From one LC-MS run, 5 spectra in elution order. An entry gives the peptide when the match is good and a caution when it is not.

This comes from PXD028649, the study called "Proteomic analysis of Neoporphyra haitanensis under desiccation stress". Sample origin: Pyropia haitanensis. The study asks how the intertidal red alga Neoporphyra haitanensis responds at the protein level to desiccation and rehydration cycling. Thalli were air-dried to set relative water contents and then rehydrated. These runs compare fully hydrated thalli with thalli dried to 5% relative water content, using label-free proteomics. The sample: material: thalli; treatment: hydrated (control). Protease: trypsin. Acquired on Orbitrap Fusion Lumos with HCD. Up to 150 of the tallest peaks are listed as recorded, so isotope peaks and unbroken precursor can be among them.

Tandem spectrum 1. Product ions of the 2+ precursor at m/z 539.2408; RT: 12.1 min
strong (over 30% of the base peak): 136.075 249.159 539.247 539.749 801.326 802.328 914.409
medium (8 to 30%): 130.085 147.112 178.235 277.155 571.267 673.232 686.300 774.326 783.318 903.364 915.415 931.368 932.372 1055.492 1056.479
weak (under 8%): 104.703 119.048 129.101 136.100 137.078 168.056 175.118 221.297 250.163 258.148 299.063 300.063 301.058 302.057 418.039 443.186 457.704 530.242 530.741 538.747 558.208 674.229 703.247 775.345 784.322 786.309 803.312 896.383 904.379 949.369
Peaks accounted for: y1 +K at 147.112; y5 at 571.267; y6 +D at 686.300; y7 +D at 801.326; y8 +L at 914.409; y8^2 at 457.704; b2 +YL at 277.155; b8 at 931.368; y1-18 at 129.101; y1-17 at 130.085; y7-18 at 783.318; y8-18 at 896.383; a2 at 249.159; parent-18^2 at 530.242; immonium Y at 136.075; immonium Y M+1 at 137.078; a2 M+1 at 250.163; parent-18^2 M+1 at 530.741; y7-18 M+1 at 784.322; y7 M+1 at 802.328; y8 M+1 at 915.415; b8 M+1 at 932.372
Possible identities:
#1 YLDDSSVEK + a sodium ion in place of a proton (+21.982 Da) (site open), 0.90

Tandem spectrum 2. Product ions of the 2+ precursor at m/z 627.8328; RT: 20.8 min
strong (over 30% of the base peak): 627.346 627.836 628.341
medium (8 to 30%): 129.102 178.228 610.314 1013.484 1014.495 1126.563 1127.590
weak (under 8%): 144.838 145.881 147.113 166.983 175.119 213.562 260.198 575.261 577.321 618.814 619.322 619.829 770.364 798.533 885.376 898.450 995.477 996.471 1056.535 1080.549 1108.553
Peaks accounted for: y1 +K at 147.113; y2 +L at 260.198; y8 at 898.450; y9 +D at 1013.484; y10 +L at 1126.563; b9 at 995.477; b10 +L at 1108.553; y1-18 at 129.102; parent-17^2 at 619.322; parent^2 at 627.836; parent-17^2 M+1 at 619.829; parent^2 M+1 at 628.341; y9 M+1 at 1014.495
Possible identities:
#1 KLDASSEELLK, carrying a sodium ion in place of a proton (+21.982 Da) at an undetermined site, 0.90
Source protein: ATP synthase subunit alpha, chloroplastic (atpA, M9PQN6)
Residues: 481-491

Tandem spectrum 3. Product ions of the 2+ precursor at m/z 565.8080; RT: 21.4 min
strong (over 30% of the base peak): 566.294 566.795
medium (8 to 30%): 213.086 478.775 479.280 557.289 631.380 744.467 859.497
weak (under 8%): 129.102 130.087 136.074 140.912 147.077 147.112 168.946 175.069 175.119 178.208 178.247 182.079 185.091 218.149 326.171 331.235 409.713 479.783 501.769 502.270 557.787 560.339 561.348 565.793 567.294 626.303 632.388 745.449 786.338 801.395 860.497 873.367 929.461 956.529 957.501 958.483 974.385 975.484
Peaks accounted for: y1 +K at 147.112; y2 +A at 218.149; y3 +I at 331.235; y6 +SAA at 560.339; y7 +A at 631.380; y8 +L at 744.467; y9 +D at 859.497; y10 +P at 956.529; y10^2 at 478.775; b2 +SS at 175.069; y1-18 at 129.102; y1-17 at 130.087; a2 at 147.077; parent-17^2 at 557.289; internal SP at 185.091; internal PD at 213.086; internal PDL at 326.171; y10^2 M+1 at 479.280; y10^2 M+2 at 479.783; parent-17^2 M+1 at 557.787; y7 M+1 at 632.388; y9 M+1 at 860.497
Possible identities:
#1 SSPDLASAAIAK, 0.99
Precursor mass error: +3.1 ppm
Source protein: Uncharacterized protein (I4F81_000433, A0ACC3BIP5)
Residues: 107-118

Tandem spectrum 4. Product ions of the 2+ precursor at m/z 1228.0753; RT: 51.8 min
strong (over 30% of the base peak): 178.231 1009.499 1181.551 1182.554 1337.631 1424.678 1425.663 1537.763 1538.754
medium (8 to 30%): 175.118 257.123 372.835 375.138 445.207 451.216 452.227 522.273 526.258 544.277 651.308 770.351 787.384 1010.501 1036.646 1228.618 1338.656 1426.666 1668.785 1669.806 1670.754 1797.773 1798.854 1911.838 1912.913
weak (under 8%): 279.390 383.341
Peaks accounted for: y1 +R at 175.118; y4 +AFE at 522.273; y5 +E at 651.308; y9 at 1009.499; y11 +GD at 1181.551; y13 +GV at 1337.631; y14 +S at 1424.678; y15 +I at 1537.763; y16 +M at 1668.785; y18 +N[Deamidated]Q at 1911.838; b4 at 445.207; b5 +V at 544.277; b5-18 at 526.258; internal N[Deamidated]QM at 375.138; y9 M+1 at 1010.501; y11 M+1 at 1182.554; y15 M+1 at 1538.754
Possible identities:
#1 TSQQVN[Deamidated]QMISGVGDSSALEAFER, 0.70
#2 TSQQVNQ[Deamidated]MISGVGDSSALEAFER, 0.15
Source protein: Uncharacterized protein (I4F81_006798, A0ACC3C2R1)
Residues: 439-461

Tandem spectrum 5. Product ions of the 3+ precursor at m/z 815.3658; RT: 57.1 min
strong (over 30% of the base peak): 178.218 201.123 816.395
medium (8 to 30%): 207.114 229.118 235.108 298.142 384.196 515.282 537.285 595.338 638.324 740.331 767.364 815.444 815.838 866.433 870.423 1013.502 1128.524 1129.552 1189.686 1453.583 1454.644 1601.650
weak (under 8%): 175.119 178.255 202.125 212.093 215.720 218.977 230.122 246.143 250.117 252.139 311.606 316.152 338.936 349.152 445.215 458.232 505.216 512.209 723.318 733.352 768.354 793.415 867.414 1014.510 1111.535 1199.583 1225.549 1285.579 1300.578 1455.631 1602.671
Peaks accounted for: y2 +NI at 246.143; y5 +PTA at 515.282; y7 +E[Cation:Na]T at 767.364; y8 +V at 866.433; y9 +F at 1013.502; y10 +D at 1128.524; y11 +A at 1199.583; y12 +T at 1300.578; b2 +DI at 229.118; b3 +S at 316.152; b6 +FNY at 740.331; b3-18 at 298.142; b4-18 at 445.215; a2 at 201.123; internal SF-28 at 207.114; internal SF at 235.108; internal SFN at 349.152; a2 M+1 at 202.125; b2 M+1 at 230.122; y9 M+1 at 1014.510
Possible identities:
#1 DISFNYTSTDTADFVETPTANI plus a sodium ion in place of a proton (+21.982 Da), site not determined, 0.40